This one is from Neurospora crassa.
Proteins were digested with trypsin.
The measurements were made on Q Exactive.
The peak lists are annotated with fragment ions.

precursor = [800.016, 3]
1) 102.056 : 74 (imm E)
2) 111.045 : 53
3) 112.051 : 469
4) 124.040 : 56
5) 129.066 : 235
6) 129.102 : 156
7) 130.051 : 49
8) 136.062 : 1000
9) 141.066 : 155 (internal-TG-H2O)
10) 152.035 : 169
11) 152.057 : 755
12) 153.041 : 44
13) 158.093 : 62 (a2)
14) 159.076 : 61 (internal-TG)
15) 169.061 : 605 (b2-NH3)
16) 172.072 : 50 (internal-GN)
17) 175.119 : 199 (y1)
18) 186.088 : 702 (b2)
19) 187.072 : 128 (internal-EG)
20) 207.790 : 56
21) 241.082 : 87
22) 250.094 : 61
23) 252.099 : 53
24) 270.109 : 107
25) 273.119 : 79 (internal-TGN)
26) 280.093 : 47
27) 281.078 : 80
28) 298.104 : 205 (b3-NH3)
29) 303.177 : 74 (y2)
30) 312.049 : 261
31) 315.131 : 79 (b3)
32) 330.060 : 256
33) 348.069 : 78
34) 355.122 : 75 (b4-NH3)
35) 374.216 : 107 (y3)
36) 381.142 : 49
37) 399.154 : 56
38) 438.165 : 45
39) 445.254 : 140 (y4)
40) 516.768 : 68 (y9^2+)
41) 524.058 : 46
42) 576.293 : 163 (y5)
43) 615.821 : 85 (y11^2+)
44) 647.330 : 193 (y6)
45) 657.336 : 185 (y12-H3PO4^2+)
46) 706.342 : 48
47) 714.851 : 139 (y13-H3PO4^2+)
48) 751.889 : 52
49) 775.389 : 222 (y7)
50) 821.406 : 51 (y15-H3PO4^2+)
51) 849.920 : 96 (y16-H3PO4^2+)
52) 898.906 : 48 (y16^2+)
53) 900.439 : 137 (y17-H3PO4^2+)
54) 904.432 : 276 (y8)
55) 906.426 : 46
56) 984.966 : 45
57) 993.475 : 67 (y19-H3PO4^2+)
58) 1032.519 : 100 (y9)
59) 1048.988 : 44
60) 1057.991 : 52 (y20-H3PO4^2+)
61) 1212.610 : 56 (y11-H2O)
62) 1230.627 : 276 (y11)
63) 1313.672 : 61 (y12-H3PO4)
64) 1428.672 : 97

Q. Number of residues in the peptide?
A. 22 residues in total.

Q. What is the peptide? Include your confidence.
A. GQEGETGNVDT[Phospho]PTKEQAMAAQR
Estimated confidence: very high
Also possible: none found

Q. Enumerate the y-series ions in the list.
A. y1, y2, y3, y4, y5, y6, y7, y8, y9, y11 and y16.

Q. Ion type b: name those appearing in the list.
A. b2 and b3.

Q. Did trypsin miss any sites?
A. The enzyme failed to cut after K14, giving a count of 1.